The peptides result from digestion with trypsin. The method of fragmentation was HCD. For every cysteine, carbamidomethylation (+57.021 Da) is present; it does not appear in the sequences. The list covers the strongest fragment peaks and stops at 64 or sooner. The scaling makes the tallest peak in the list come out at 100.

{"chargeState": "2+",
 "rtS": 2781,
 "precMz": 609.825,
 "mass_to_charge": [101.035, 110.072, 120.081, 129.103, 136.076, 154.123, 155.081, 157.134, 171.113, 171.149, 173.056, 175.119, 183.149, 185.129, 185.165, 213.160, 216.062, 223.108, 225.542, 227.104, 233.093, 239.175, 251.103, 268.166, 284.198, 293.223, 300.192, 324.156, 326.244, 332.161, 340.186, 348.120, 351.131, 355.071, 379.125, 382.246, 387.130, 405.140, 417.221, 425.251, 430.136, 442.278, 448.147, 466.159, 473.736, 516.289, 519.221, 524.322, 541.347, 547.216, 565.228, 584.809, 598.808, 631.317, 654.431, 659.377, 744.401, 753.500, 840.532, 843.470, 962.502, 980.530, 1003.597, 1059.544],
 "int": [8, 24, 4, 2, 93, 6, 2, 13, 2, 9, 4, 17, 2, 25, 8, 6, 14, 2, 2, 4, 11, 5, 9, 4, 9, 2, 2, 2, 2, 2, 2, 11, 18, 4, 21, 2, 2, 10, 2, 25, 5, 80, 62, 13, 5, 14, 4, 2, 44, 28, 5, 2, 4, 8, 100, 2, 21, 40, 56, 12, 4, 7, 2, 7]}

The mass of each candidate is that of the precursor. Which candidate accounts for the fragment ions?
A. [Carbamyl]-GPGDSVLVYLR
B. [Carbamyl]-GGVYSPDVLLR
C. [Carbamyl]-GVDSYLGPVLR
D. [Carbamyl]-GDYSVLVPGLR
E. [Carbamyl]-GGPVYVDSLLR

Selected: D, [Carbamyl]-GDYSVLVPGLR.

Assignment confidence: 0.90
Fragment matches: 175.12 y1, 442.28 y4, 541.35 y5, 654.43 y6, 753.50 y7, 840.53 y8, 1003.60 y9, 101.04 b1, 216.06 b2, 379.13 b3, 466.16 b4, 565.23 b5, 425.25 y4-NH3, 524.32 y5-NH3, 448.15 b4-H2O, 547.22 b5-H2O, 351.13 a3, 155.08 internal PG, 171.11 internal GL, 185.17 internal VL-CO, 213.16 internal VL, 223.11 internal YS-CO, 233.09 internal YS-H2O, 251.10 internal YS, 268.17 internal PGL, 300.19 internal SVL, 136.08 Imm-Y